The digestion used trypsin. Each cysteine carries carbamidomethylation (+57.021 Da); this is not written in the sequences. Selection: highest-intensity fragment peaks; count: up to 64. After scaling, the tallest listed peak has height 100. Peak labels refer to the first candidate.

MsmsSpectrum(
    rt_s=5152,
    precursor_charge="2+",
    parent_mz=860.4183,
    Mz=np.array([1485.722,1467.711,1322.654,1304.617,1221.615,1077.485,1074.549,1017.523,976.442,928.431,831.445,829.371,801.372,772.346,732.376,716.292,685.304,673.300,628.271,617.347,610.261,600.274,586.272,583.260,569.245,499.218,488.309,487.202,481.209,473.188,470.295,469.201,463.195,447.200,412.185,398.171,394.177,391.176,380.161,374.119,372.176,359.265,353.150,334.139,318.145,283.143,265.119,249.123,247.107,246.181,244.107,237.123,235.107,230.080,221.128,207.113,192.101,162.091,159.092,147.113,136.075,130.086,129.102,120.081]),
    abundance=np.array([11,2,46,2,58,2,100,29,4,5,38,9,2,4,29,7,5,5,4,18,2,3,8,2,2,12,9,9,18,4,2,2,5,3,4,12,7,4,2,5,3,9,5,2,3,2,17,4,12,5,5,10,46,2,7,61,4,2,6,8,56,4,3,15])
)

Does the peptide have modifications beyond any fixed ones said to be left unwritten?
No modification to report.

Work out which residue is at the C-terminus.
The residue is lysine (K).

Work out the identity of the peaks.
120.081 Imm-F, 129.102 y1-H2O, 130.086 y1-NH3, 136.075 Imm-Y, 147.113 y1, 159.092 Imm-W, 207.113 a2, 221.128 internal TF-CO, 235.107 b2, 237.123 internal YT-CO, 244.107 internal GW, 246.181 y2, 247.107 internal YT-H2O, 249.123 internal TF, 265.119 internal YT, 359.265 y3, 372.176 internal EEL, 374.119 internal DEE, 380.161 b3-H2O, 391.176 internal FGW, 394.177 internal FYT-H2O, 398.171 b3, 412.185 internal FYT, 470.295 y4-H2O, 473.188 internal VDEE, 481.209 b4-H2O, 487.202 internal DEEL, 488.309 y4, 499.218 b4, 617.347 y5, 628.271 b5-H2O, 685.304 b6-H2O, 732.376 y6, 831.445 y7, 1017.523 y8, 1074.549 y9, 1221.615 y10, 1322.654 y11, 1467.711 y12-H2O, 1485.722 y12

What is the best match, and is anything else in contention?
SFYTFGWVDEELVK
How sure: almost certain, 99%
Lower-ranked matches: none in contention

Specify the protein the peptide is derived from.
Peptidase A1 domain-containing protein (SMACR_07843, A0A8S8ZLD4), residues 279 to 292.

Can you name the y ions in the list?
y1, y2, y3, y4, y5, y6, y7, y8, y9, y10, y11 and y12.

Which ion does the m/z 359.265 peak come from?
At m/z 359.265: y3, corresponding to the last 3 residues (LVK), charge 1+.